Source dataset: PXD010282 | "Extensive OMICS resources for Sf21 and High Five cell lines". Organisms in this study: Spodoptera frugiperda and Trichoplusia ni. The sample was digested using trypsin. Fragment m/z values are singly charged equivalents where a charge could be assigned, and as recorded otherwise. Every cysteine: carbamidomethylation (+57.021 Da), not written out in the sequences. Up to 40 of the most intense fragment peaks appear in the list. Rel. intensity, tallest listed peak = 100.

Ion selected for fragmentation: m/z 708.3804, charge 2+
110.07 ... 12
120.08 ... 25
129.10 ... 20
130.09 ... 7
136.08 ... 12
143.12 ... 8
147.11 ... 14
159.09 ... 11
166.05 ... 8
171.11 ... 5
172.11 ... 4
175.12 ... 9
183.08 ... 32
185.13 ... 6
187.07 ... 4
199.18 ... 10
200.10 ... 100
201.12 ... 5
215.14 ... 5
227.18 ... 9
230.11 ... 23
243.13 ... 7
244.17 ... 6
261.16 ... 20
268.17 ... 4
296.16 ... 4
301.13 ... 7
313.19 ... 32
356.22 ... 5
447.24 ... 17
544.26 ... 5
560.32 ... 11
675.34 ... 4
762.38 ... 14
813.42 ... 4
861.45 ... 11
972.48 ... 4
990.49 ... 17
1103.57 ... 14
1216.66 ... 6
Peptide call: AQLLEVSDLWNK
Reliability: 99%
Modifications: none | Monoisotopic mass: 1414.7456 Da | Precursor error: +0.4 ppm | Matched intensity: 74% | Backbone bonds with an ion: 10 of 11
Peak labels: 129.10 [y1-H2O], 130.09 [y1-NH3], 147.11 [y1], 159.09 [immonium W], 172.11 [a2], 183.08 [b2-NH3], 199.18 [LL-CO internal], 200.10 [b2], 215.14 [LE-CO internal], 227.18 [LL internal], 243.13 [LE internal], 261.16 [y2], 296.16 [b3-NH3], 301.13 [WN internal], 313.19 [b3], 356.22 [LLE internal], 447.24 [y3], 560.32 [y4], 675.34 [y5], 762.38 [y6], 861.45 [y7], 972.48 [y8-H2O], 990.49 [y8], 1103.57 [y9], 1216.66 [y10]